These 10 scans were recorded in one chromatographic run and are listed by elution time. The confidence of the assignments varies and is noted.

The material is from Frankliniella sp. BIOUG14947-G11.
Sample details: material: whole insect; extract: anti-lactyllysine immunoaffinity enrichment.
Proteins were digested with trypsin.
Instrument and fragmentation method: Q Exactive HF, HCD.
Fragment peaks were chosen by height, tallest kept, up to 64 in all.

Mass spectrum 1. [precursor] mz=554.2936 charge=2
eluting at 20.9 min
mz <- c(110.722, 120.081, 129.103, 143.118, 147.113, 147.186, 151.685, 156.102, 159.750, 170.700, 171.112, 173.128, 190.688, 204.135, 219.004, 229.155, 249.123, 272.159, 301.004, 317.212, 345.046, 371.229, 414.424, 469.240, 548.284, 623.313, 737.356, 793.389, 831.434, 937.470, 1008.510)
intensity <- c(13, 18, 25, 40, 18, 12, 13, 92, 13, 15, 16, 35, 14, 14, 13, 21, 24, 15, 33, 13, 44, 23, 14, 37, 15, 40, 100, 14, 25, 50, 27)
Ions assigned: 120.081 = immonium F, 129.103 = y1-H2O, 143.118 = a2, 147.113 = y1, 171.112 = b2, 204.135 = y2, 272.159 = int(AK[+72.0211]), 371.229 = b3, 469.240 = y9++, 548.284 = y6-H2O, 623.313 = y7, 737.356 = y8, 937.470 = y9, 1008.510 = y10
Call: VAK[+72.0211]NGGFSAGK (0.90)
Modifications: lactylation on K3; Measured neutral mass: 1106.573 Da

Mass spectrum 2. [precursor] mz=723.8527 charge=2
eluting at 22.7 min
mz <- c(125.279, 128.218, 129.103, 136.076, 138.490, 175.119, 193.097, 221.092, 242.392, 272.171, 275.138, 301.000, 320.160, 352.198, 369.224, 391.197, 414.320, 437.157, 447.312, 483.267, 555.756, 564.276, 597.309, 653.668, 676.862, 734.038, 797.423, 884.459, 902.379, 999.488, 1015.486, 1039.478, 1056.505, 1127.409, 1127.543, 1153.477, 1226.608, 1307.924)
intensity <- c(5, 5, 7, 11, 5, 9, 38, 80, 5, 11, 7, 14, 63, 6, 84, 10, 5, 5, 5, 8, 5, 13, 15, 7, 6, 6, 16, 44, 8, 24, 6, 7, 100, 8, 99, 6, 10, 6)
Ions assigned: 136.076 = immonium Y, 175.119 = y1, 193.097 = a2, 221.092 = b2, 272.171 = y2, 320.160 = b3, 352.198 = y3-NH3, 369.224 = y3, 391.197 = b4, 483.267 = y4, 564.276 = y10++, 597.309 = y5, 797.423 = y6, 884.459 = y7, 999.488 = y8, 1039.478 = y9-NH3, 1056.505 = y9, 1127.543 = y10, 1226.608 = y11
Call: GYVAGDSK[+72.0211]NNPPR (0.90)
Modifications: lactylation on K8; Measured neutral mass: 1445.691 Da

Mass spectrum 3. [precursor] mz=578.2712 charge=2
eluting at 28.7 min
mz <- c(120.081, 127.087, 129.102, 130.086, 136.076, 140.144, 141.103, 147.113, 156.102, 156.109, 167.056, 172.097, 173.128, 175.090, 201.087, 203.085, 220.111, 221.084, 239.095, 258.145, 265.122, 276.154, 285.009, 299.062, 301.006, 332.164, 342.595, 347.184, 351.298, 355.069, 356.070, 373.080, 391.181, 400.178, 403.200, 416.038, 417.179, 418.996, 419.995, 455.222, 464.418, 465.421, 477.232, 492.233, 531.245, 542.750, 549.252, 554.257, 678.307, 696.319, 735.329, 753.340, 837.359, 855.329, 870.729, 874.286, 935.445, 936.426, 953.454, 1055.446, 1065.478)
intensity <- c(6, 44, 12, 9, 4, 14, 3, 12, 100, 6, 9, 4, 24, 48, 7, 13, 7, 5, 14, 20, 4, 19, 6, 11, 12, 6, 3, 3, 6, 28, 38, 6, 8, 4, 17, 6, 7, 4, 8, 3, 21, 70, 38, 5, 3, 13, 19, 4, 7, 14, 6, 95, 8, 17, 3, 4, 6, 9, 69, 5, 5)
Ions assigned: 120.081 = immonium F, 129.102 = y1-H2O, 130.086 = y1-NH3, 147.113 = y1, 175.090 = a2, 203.085 = b2, 258.145 = y2-H2O, 276.154 = y2, 332.164 = int(MK[+72.0211]), 391.181 = y3, 403.200 = b3, 477.232 = y8++, 492.233 = y4, 531.245 = y5-H2O, 542.750 = y9++, 549.252 = y5, 678.307 = y6-H2O, 696.319 = y6, 735.329 = y7-H2O, 753.340 = y7, 935.445 = y8-H2O, 936.426 = y8-NH3, 953.454 = y8
Call: AMK[+72.0211]GFGTDEK (0.90)
Modifications: lactylation on K3; Measured neutral mass: 1154.528 Da

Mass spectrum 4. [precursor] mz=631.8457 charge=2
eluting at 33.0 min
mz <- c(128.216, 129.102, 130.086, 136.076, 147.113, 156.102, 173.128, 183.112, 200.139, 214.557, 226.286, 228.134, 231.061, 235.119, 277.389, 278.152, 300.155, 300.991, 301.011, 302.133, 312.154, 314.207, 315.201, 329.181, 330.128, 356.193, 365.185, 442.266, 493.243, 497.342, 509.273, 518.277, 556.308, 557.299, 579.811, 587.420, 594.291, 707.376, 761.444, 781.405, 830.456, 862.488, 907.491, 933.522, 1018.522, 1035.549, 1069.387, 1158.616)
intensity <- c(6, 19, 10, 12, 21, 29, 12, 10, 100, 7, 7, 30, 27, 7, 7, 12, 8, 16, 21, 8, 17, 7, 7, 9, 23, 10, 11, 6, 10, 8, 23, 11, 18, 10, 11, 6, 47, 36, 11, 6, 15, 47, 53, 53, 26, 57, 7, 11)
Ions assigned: 129.102 = y1-H2O, 130.086 = y1-NH3, 147.113 = y1, 200.139 = a2, 228.134 = b2, 278.152 = y2, 314.207 = int(K[+72.0211]I), 329.181 = int(QK[+72.0211]), 356.193 = b3, 365.185 = y3, 442.266 = int(IQK[+72.0211]), 493.243 = y4, 509.273 = y8-H2O++, 518.277 = y8++, 556.308 = b4, 594.291 = y5, 707.376 = y6, 907.491 = y7, 1018.522 = y8-NH3, 1035.549 = y8
Call: NIQK[+72.0211]ITQSMK (0.90)
Modifications: lactylation on K4; Measured neutral mass: 1261.677 Da

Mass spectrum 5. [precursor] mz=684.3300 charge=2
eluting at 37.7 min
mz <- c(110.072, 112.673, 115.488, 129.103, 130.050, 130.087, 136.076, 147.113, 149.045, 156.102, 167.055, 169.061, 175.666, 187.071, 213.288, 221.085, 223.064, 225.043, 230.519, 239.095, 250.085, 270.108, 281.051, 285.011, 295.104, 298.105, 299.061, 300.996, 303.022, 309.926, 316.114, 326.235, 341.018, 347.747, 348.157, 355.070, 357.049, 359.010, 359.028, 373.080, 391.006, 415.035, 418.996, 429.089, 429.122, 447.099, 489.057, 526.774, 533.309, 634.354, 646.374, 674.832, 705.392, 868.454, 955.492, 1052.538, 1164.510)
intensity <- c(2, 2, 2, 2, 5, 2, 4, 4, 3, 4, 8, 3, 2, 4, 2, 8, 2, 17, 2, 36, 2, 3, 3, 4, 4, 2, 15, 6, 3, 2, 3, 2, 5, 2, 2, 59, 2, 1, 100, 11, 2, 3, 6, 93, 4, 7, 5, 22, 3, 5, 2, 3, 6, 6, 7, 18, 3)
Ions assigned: 129.103 = y1-H2O, 130.087 = y1-NH3, 136.076 = immonium Y, 147.113 = y1, 169.061 = b2-H2O, 187.071 = b2, 298.105 = b3-H2O, 316.114 = b3, 526.774 = y8++, 533.309 = y3, 634.354 = y4, 705.392 = y5, 868.454 = y6, 955.492 = y7, 1052.538 = y8
Call: EGEPSYATWK[+72.0211]K (0.90)
Modifications: lactylation on K10; Measured neutral mass: 1366.645 Da

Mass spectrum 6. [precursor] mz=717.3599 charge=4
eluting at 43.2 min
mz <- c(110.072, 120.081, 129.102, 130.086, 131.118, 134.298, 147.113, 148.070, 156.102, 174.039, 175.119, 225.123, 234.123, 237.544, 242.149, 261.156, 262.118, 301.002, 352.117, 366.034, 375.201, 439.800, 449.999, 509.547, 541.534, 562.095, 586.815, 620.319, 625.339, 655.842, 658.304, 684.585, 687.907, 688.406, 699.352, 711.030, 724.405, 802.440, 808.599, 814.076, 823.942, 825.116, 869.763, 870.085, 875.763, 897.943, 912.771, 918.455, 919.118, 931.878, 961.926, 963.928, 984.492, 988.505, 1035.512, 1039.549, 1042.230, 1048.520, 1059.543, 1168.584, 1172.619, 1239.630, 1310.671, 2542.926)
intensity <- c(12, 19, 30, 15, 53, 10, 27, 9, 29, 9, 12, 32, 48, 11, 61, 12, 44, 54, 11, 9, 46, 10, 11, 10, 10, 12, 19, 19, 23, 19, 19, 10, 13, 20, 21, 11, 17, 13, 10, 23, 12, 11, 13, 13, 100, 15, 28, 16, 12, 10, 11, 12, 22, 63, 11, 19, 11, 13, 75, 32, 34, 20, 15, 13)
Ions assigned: 110.072 = immonium H, 129.102 = y1-H2O, 130.086 = y1-NH3, 147.113 = y1, 225.123 = b2-NH3, 242.149 = b2, 261.156 = y2, 620.319 = y10++, 625.339 = y5, 655.842 = y11++, 658.304 = b12++, 699.352 = y18+++, 724.405 = y6, 875.763 = y23+++, 918.455 = y24+++, 984.492 = y17++, 1039.549 = y8, 1048.520 = y18++, 1168.584 = y9, 1239.630 = y10, 1310.671 = y11
Call: LQGETNQKTGEELQAAEDK[+72.0211]VNHLNK (0.85)
Modifications: lactylation on K19; Measured neutral mass: 2865.410 Da

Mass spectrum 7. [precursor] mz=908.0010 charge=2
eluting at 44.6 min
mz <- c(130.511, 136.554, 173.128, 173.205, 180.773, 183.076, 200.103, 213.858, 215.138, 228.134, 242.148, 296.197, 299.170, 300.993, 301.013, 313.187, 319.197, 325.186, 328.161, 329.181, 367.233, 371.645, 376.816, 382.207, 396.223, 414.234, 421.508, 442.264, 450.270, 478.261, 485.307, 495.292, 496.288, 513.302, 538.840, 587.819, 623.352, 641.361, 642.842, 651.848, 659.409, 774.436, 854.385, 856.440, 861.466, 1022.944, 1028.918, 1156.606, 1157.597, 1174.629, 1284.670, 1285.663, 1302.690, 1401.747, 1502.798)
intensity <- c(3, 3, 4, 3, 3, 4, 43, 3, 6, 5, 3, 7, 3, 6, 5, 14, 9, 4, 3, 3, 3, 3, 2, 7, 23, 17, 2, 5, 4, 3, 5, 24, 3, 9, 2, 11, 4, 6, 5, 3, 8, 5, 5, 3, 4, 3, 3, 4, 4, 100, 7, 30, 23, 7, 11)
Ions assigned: 183.076 = b2-NH3, 200.103 = b2, 313.187 = b3, 319.197 = y3, 325.186 = int(VQP), 329.181 = int(TVQ), 396.223 = b4-H2O, 414.234 = b4, 442.264 = int(QLTV), 485.307 = a5, 495.292 = b5-H2O, 513.302 = b5, 623.352 = b6-H2O, 641.361 = b6, 642.842 = y11-NH3++, 1156.606 = y10-NH3, 1284.670 = y11-NH3, 1285.663 = y11-NH3 M+1
Call: AQLTVQPK[+86.0368]SDN[+0.9840]LLTAK selected as M+1 (0.60); AQLTVQ[+0.9840]PK[+86.0368]SDNLLTAK selected as M+1 (0.20); AQLTVQPK[+86.0368]SDNLLTAK selected as M+2 (0.05)
The extra dalton could be deamidation or an isotope peak.
Measured neutral mass: 1813.987 Da (M+1 peak)

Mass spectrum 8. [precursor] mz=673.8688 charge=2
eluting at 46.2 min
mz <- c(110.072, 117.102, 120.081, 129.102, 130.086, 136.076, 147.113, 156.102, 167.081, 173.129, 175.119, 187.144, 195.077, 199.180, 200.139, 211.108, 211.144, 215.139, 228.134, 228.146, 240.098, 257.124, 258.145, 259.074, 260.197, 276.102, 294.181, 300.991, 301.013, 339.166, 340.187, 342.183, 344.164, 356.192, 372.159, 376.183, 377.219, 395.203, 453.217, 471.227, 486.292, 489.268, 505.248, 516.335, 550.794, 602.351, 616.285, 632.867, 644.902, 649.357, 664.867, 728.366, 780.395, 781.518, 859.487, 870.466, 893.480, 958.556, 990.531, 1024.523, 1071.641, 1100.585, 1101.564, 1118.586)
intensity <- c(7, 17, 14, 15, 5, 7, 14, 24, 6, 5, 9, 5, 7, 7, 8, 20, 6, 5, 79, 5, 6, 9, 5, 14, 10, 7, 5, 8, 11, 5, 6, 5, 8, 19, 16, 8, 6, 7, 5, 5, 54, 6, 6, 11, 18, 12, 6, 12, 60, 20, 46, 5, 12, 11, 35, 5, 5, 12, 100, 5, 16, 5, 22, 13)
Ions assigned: 129.102 = y1-H2O, 130.086 = y1-NH3, 136.076 = immonium Y, 147.113 = y1, 200.139 = a2, 211.108 = b2-NH3, 211.144 = int(PL), 228.134 = b2, 257.124 = int(QQ), 260.197 = y2, 339.166 = b3-NH3, 340.187 = int(PEL), 342.183 = int(PLM), 356.192 = b3, 486.292 = y4, 505.248 = int(PLMY), 550.794 = y9-H2O++, 649.357 = y5, 780.395 = y6, 893.480 = y7, 990.531 = y8, 1100.585 = y9-H2O, 1101.564 = y9-NH3, 1118.586 = y9
Call: VQQPLMYPELK selected as M+1 (0.90)
Modifications: none; Measured neutral mass: 1345.723 Da (M+1 peak)

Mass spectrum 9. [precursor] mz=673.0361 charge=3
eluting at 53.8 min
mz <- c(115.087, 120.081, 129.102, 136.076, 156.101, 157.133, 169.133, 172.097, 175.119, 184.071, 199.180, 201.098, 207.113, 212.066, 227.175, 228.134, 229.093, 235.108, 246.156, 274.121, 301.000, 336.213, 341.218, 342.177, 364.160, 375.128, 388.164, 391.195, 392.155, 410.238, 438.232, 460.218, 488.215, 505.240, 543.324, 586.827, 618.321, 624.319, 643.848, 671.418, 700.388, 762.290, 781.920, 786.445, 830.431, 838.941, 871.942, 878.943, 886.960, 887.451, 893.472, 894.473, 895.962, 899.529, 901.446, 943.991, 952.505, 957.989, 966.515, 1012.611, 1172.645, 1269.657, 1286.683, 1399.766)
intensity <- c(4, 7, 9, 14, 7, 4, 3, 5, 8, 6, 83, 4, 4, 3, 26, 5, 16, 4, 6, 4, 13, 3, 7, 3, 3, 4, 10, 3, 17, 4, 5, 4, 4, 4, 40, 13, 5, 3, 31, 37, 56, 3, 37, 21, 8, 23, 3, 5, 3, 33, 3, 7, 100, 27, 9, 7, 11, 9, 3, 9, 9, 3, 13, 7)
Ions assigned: nothing assigned
Call: none found
Measured neutral mass: 2016.086 Da

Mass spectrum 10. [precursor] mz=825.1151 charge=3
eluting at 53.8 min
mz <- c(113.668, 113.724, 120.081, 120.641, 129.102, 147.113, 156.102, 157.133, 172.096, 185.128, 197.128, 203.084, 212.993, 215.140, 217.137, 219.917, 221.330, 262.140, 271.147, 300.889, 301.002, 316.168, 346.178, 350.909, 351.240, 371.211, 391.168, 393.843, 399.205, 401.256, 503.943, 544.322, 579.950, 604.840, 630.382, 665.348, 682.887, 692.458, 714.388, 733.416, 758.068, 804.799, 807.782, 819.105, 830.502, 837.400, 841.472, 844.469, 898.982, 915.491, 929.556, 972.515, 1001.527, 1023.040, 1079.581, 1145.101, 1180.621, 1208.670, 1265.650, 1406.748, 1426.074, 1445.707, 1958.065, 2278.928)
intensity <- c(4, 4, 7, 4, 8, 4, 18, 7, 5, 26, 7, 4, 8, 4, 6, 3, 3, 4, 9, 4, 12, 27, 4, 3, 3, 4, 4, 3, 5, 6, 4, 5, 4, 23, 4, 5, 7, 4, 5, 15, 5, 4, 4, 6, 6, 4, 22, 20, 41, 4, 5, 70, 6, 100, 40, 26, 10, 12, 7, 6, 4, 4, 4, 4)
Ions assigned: 120.081 = immonium F, 157.133 = a2, 185.128 = b2, 197.128 = int(LT-H2O), 203.084 = int(AM), 215.140 = int(LT), 316.168 = b3, 346.178 = int(MLT), 544.322 = y5, 665.348 = b11-NH3++, 819.105 = parent-H2O+++, 841.472 = y16++, 844.469 = y9, 898.982 = y17++, 915.491 = y10, 972.515 = y18++, 1023.040 = y19++, 1079.581 = y20++, 1145.101 = y21++, 1180.621 = y22++
Call: IAMLTFDK[+72.0211]TRPP[+15.9949]VAAGATGLAQR (0.20); IAMLTFDK[+72.0211]TRP[+15.9949]PVAAGATGLAQR (0.20)
These differ only in where the modification sits.
Measured neutral mass: 2472.323 Da